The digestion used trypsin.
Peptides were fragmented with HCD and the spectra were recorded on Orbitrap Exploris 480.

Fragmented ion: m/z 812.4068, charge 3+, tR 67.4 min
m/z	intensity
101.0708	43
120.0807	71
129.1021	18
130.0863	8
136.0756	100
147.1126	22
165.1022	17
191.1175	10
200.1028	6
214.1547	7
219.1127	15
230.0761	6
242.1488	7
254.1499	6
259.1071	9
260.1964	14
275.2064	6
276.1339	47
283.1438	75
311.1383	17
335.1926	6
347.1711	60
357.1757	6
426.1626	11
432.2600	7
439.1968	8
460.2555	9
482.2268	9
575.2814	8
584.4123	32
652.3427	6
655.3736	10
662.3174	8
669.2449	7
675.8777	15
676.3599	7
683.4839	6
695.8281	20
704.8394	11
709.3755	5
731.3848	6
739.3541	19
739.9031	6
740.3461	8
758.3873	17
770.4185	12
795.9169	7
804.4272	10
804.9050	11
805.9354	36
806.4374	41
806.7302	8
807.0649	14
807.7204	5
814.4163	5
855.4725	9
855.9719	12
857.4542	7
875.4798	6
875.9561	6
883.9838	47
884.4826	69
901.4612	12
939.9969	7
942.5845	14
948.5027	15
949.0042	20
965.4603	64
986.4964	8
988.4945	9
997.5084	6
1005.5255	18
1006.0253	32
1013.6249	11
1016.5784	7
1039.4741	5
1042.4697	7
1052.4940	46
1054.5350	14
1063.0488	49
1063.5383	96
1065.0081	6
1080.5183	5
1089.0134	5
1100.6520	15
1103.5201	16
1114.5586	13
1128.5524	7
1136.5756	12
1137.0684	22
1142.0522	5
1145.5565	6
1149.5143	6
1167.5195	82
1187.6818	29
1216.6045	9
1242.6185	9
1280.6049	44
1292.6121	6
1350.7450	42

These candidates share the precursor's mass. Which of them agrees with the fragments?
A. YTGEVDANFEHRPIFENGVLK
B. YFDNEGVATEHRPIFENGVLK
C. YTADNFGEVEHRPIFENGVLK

Answer: B, YFDNEGVATEHRPIFENGVLK. Compare the matched b and y ions: 6 for A, 16 for B and 6 for C.

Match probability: 0.99
Fragment annotation:
  120.0807 imm(F)
  129.1021 y1-H2O+
  130.0863 y1-NH3+
  136.0756 imm(Y)
  147.1126 y1+
  260.1964 y2+
  283.1438 a2+
  311.1383 b2+
  357.1757 internal-EGVA
  426.1626 b3+
  439.1968 internal-ATEH
  655.3736 y11++
  669.2449 b5+
  770.4185 y13++
  805.9354 y14++
  806.4374 y7+
  806.7302 prec-NH3+++
  807.0649 prec-NH3+++ isotope
  855.4725 y15++
  855.9719 y15++ isotope
  875.4798 y16-NH3++
  883.9838 y16++
  884.4826 y16++ isotope
  939.9969 y17-NH3++
  948.5027 y17++
  949.0042 y17++ isotope
  1005.5255 y18++
  1006.0253 y18++ isotope
  1016.5784 y9+
  1054.5350 y19-NH3++
  1063.0488 y19++
  1136.5756 y20++
  1137.0684 y20++ isotope